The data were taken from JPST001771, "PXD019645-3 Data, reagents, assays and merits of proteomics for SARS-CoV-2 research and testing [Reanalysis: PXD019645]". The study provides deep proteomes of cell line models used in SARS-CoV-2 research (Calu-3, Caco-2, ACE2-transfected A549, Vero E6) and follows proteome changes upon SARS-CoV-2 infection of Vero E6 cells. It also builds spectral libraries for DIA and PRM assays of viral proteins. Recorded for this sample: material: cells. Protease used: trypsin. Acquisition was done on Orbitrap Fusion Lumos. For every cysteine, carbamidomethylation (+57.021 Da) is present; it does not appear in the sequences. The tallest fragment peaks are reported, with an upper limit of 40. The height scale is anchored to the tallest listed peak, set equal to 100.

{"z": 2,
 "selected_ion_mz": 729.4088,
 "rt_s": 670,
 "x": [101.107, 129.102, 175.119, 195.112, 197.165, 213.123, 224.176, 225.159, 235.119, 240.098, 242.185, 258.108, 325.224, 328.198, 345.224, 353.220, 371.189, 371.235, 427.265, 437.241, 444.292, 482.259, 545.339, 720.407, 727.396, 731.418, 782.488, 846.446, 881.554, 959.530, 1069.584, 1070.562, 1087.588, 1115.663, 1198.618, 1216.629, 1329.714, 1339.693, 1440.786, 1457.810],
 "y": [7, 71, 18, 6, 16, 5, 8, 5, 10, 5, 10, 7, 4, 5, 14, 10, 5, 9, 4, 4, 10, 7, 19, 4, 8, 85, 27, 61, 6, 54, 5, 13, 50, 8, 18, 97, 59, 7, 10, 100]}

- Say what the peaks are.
  1457.81 is parent | 1216.63 is y10 | 731.42 is y6 | 846.45 is y7 | 1329.71 is y11 | 959.53 is y8 | 1087.59 is y9 | 545.34 is y5 | 175.12 is y1 | 1198.62 is y10-H2O | 345.22 is y3 | 1070.56 is y9-NH3 | 353.22 is b3-H2O | 242.19 is b2 | 444.29 is y4 | 727.40 is b6 | 224.18 is b2-H2O | 258.11 is EQ internal | 101.11 is a1 | 482.26 is b4-NH3 | 225.16 is b2-NH3 | 240.10 is EQ-H2O internal | 328.20 is y3-NH3 | 1069.58 is y9-H2O | 427.27 is y4-NH3 | 720.41 is parent-H2O++

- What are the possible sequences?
  KLEQLDWTVGLR
P(correct): 99%

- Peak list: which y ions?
  y1, y3, y4, y5, y6, y7, y8, y9, y10 and y11.

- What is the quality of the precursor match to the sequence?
  Expected m/z 729.4092; deviation -0.5 ppm.